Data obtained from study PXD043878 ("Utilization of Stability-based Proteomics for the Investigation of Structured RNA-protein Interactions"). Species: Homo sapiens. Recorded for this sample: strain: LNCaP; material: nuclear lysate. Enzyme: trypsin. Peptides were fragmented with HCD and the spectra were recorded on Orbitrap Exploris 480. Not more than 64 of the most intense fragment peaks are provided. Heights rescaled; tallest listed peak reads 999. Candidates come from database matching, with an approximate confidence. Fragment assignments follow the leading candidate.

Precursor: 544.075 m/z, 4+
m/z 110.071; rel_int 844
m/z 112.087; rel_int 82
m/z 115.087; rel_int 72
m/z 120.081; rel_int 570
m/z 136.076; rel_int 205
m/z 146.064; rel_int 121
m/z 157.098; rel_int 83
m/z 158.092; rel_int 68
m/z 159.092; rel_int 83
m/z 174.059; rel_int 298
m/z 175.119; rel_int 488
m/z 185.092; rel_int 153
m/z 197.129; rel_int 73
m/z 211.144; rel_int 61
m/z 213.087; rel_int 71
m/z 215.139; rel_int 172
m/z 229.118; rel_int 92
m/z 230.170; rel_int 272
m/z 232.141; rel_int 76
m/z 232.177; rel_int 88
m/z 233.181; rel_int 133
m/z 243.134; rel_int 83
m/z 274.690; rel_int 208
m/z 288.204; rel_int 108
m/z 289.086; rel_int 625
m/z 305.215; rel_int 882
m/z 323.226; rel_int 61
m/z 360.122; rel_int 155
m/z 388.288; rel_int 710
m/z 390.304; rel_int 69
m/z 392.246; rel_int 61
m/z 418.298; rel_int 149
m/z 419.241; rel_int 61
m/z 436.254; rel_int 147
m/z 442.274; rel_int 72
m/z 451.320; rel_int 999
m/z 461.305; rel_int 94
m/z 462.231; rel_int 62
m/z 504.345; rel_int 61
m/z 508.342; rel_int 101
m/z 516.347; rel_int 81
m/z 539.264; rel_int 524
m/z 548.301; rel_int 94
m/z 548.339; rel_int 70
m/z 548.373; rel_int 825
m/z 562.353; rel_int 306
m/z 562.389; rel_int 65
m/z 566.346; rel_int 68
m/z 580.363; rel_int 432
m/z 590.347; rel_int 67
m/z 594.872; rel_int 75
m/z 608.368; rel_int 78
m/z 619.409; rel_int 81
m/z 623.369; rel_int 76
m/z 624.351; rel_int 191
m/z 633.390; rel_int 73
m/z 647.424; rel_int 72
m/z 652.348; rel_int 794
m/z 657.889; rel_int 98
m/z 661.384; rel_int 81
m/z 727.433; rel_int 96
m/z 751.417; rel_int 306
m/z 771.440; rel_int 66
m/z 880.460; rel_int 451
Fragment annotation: y1 451.320; y2 548.373; y2++ 274.690; y3 619.409; y6++ 647.424; b1 436.254; b2 539.264; b3 652.348; b4 751.417; b5 880.460; a3 624.351; internal EK[+304.2071]A 633.390; intact tag 305.215
Top candidate: [+304.2071]-MCLVEIEK[+304.2071]APK[+304.2071] (near certain)
Calculated monoisotopic mass: 2172.2832 Da; Matched intensity: 40%; Backbone bonds with an ion: 8 of 10; Species: Homo sapiens; Observed mass: 2172.271 Da